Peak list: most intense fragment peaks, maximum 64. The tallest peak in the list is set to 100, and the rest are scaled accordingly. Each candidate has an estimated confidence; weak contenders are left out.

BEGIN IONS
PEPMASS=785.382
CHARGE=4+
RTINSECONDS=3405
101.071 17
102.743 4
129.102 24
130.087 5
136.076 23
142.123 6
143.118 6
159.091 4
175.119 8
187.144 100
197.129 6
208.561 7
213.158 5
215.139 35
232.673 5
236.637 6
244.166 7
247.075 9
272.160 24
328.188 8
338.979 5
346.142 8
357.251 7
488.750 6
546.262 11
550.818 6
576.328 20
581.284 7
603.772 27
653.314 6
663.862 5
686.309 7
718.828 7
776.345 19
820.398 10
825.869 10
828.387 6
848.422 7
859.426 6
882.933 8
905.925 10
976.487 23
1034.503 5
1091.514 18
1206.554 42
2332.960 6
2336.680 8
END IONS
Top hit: TLGLYGKDQQEAALVDMVN(deam)DGVEDLRC(cam)K 0.90
Elemental formula: C132H216N36O48S2; Bonds covered: 11 of 27; Species: Homo sapiens; Order not shown by the fragments: T1-L2, L4-L14, G21-V22, E23-D24, L25-K28
Interpreted peaks: 576.328 is y4, 820.398 is y6, 976.487 is y8, 1091.514 is y9, 546.262 is y9^2+, 1206.554 is y10, 603.772 is y10^2+, 653.314 is y11^2+, 718.828 is y12^2+, 776.345 is y13^2+, 825.869 is y14^2+, 215.139 is b2, 272.160 is b3, 129.102 is y1-18, 130.087 is y1-17, 197.129 is b2-18, 187.144 is a2, 244.166 is a3, 213.158 is int(LV), 247.075 is int(DM), 328.188 is int(LVD), 346.142 is int(VDM), 101.071 is imm. Q, 136.076 is imm. Y

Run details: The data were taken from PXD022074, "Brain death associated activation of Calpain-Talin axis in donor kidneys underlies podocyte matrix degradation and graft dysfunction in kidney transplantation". This one is from Homo sapiens. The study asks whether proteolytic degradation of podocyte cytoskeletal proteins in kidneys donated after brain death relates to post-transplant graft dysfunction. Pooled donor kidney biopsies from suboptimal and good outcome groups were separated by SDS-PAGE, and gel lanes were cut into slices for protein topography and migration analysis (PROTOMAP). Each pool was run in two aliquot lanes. Recorded for this sample: run type: fraction series; material: kidney cortex biopsy, pooled; fraction: gel slice 20. For digestion, trypsin was used. Data acquired on Q Exactive HF.